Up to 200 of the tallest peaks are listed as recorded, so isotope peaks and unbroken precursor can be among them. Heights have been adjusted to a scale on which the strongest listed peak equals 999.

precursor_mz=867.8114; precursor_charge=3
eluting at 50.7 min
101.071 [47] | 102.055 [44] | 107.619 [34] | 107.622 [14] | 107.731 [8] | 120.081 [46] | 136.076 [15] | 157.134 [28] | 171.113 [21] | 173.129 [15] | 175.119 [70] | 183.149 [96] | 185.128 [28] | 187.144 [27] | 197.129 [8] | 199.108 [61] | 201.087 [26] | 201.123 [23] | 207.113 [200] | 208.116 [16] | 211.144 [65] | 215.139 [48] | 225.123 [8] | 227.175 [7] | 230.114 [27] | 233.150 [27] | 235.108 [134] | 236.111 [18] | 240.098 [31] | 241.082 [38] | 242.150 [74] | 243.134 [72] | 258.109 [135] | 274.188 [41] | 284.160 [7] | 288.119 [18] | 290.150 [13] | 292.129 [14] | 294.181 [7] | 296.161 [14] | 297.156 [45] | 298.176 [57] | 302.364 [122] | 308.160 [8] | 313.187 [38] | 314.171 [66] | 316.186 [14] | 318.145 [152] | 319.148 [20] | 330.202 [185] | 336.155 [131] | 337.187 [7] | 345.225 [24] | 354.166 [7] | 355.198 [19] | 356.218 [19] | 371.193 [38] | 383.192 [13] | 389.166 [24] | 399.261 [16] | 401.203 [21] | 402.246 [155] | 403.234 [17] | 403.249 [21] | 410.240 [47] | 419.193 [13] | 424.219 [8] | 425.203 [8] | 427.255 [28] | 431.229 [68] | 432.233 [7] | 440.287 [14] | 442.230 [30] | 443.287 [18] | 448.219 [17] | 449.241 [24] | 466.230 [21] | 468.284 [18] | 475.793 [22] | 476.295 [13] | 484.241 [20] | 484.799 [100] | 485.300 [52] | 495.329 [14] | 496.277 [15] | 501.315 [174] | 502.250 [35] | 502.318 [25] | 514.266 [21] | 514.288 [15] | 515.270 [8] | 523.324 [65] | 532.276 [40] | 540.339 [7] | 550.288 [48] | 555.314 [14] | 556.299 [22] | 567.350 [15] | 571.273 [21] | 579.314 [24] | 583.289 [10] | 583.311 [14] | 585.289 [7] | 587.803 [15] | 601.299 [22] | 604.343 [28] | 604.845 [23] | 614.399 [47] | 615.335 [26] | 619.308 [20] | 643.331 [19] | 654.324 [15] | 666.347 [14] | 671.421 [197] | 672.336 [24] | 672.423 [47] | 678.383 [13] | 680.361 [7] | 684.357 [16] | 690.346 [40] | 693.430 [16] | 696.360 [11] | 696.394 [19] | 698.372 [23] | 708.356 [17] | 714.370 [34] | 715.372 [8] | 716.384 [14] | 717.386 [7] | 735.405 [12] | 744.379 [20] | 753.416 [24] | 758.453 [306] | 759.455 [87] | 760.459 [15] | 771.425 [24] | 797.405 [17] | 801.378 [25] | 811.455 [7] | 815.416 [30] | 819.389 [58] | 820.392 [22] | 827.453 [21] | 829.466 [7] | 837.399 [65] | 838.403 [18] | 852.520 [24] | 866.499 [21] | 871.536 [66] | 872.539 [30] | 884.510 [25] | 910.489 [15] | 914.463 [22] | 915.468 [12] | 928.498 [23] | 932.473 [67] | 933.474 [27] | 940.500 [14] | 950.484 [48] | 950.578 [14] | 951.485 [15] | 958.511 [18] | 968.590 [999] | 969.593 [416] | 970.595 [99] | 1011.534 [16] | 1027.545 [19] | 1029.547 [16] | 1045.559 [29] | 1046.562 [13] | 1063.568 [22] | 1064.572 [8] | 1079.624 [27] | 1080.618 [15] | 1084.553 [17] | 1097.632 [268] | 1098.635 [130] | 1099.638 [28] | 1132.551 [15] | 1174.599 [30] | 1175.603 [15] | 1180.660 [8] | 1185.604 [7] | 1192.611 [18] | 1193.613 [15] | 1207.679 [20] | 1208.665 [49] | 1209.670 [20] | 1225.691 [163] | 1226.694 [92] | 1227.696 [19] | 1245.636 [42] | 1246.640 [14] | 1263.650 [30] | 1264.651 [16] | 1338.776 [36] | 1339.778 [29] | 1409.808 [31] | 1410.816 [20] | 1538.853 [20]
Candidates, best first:
  SFTLTSAEILEALQEPLSGIVGAVR (confidence 99%)
Modifications: none | Formula: C116H193N29O38 | Precursor mass error: +2.4 ppm | Explained intensity: 79% | Cleavages seen: 22 of 24 | Precursor neutral mass: 2600.412 Da
Explained peaks: 101.071 [Q immonium]; 102.055 [E immonium]; 120.081 [F immonium]; 157.134 [internal AL-CO]; 171.113 [internal GI]; 173.129 [internal LS-CO]; 175.119 [y_1]; 183.149 [internal PL-CO]; 185.128 [internal AL]; 187.144 [internal TL-CO]; 197.129 [internal TL-H2O]; 201.087 [internal AE]; 201.123 [internal LS]; 207.113 [a_2]; 208.116 [a_2 isotope]; 211.144 [internal PL]; 215.139 [internal TL]; 225.123 [internal EI-H2O]; 227.175 [internal IL]; 230.114 [internal QE-CO]; 235.108 [b_2]; 236.111 [b_2 isotope]; 240.098 [internal QE-H2O]; 242.150 [internal LQ]; 243.134 [internal EI]; 258.109 [internal QE]; 274.188 [y_2]; 288.119 [internal SAE]; 296.161 [internal AEI-H2O]; 298.176 [internal PLS]; 308.160 [a_3]; 313.187 [internal ALQ]; 314.171 [internal AEI]; 316.186 [internal TLT]; 318.145 [b_3-H2O]; 319.148 [b_3-H2O isotope]; 336.155 [b_3]; 345.225 [y_3]; 355.198 [internal PLSG]; 356.218 [internal EIL]; 371.193 [internal LQE]; 389.166 [internal TSAE]; 401.203 [internal SAEI]; 402.246 [y_4]; 403.249 [y_4 isotope]; 427.255 [internal AEIL]; 431.229 [b_4-H2O]; 432.233 [b_4-H2O isotope]; 442.230 [internal EALQ]; 449.241 [b_4]; 468.284 [internal PLSGI]; 475.793 [y_10-H2O++]; 476.295 [y_10-H2O++ isotope]; 484.799 [y_10++]; 485.300 [y_10++ isotope]; 501.315 [y_5]; 502.318 [y_5 isotope]; 532.276 [b_5-H2O]; 550.288 [b_5]; 567.350 [internal PLSGIV]; 604.343 [y_12-H2O++]; 604.845 [y_12-H2O++ isotope]; 614.399 [y_6]; 619.308 [b_6-H2O]; 671.421 [y_7]; 672.423 [y_7 isotope]; 680.361 [a_7]; 690.346 [b_7-H2O]; 708.356 [b_7]; 758.453 [y_8]; 759.455 [y_8 isotope]; 760.459 [y_8 2nd isotope]; 819.389 [b_8-H2O]; 820.392 [b_8-H2O isotope]; 837.399 [b_8]; 838.403 [b_8 isotope]; 871.536 [y_9]; 872.539 [y_9 isotope]; 932.473 [b_9-H2O]; 933.474 [b_9-H2O isotope]; 950.484 [b_9]; 950.578 [y_10-H2O]; 951.485 [b_9 isotope]; 968.590 [y_10]; 969.593 [y_10 isotope]; 970.595 [y_10 2nd isotope]; 1045.559 [b_10-H2O]; 1046.562 [b_10-H2O isotope]; 1063.568 [b_10]; 1064.572 [b_10 isotope]; 1079.624 [y_11-H2O]; 1080.618 [y_11-H2O isotope]; 1097.632 [y_11]; 1098.635 [y_11 isotope]; 1099.638 [y_11 2nd isotope]; 1174.599 [b_11-H2O]; 1175.603 [b_11-H2O isotope]; 1192.611 [b_11]; 1193.613 [b_11 isotope]; 1207.679 [y_12-H2O]; 1208.665 [y_12-NH3]; 1209.670 [y_12-NH3 isotope]; 1225.691 [y_12]; 1226.694 [y_12 isotope]; 1227.696 [y_12 2nd isotope]; 1245.636 [b_12-H2O]; 1246.640 [b_12-H2O isotope]; 1263.650 [b_12]; 1264.651 [b_12 isotope]; 1338.776 [y_13]; 1339.778 [y_13 isotope]; 1409.808 [y_14]; 1410.816 [y_14 isotope]; 1538.853 [y_15]

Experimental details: The sample analysed here came from Legionella pneumophila. The sample was digested using trypsin. The measurements used Q Exactive as the mass spectrometer and HCD for fragmentation.